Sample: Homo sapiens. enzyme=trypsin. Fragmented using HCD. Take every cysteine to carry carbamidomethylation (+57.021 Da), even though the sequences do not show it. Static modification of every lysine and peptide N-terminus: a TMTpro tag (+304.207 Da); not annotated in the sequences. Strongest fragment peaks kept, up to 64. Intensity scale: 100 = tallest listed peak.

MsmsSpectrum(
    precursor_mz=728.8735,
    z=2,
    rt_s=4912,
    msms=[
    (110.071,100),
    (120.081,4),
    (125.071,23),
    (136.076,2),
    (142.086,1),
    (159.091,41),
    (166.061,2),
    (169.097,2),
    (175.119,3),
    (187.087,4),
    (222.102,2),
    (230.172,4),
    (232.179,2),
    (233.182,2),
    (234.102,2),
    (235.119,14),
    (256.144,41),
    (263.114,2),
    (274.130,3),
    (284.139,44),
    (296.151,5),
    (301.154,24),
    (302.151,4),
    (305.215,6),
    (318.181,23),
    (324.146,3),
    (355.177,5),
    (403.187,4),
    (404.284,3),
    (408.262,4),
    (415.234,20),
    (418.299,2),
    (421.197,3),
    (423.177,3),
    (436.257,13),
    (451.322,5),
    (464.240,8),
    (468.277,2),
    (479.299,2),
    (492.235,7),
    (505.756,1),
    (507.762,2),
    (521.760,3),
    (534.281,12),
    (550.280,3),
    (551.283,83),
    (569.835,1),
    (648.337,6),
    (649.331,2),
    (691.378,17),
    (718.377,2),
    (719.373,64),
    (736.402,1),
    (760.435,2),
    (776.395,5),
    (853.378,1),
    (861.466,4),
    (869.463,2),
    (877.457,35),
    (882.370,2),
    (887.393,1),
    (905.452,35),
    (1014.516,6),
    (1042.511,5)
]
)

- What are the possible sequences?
  #1 MDPAWHPWL (near certain, 99%)

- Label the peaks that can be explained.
  110.07 -> immonium H | 551.28 -> b2+ | 719.37 -> b4+ | 284.14 -> internal PW | 256.14 -> internal PW-CO | 159.09 -> immonium W | 905.45 -> b5+ | 877.46 -> a5+ | 318.18 -> y2+ | 415.23 -> y3+ | 691.38 -> a4+ | 235.12 -> internal HP | 436.26 -> b1+ | 534.28 -> y4-H2O+ | 492.24 -> internal PAWH | 648.34 -> b3+ | 305.22 -> intact tag | 1014.52 -> a6+ | 355.18 -> internal PAW | 296.15 -> internal WH-CO | 1042.51 -> b6+ | 408.26 -> a1+ | 324.15 -> internal WH | 521.76 -> b6++ | 421.20 -> internal WHP | 169.10 -> internal PA

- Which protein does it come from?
  Transformation/transcription domain-associated protein (TRRAP, Q9Y4A5), residues 3851 to 3859.